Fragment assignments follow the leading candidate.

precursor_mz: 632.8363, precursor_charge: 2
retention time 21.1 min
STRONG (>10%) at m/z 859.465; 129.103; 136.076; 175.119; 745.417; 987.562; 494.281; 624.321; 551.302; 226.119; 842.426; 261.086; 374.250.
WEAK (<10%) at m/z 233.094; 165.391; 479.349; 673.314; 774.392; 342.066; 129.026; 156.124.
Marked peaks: y1 (175.119); y3 (374.250); y6 (745.417); y7 (859.465); y8 (987.562); y8++ (494.281); y9++ (551.302); y7-NH3 (842.426); b2-NH3 (261.086); precursor-NH3++ (624.321); imm. Y (136.076)
Call: YNKNLEEAKR
Conf.: high, 99%
PTMs: none; Formula: C54H89N17O18; Explained intensity: 73%; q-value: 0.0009; Source protein: ATP-dependent translocase ABCB1 (ABCB1, P08183); Position in protein: 277-286; Taxon: Homo sapiens; Observed mass: 1263.658 Da

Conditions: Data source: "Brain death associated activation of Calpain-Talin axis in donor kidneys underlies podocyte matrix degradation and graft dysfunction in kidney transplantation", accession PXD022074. The sample is from Homo sapiens. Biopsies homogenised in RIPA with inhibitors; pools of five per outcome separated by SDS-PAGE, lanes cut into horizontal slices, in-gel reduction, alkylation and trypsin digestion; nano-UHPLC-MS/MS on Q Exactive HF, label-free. Peptides were produced with trypsin as the protease. The instrument in this experiment was Q Exactive HF.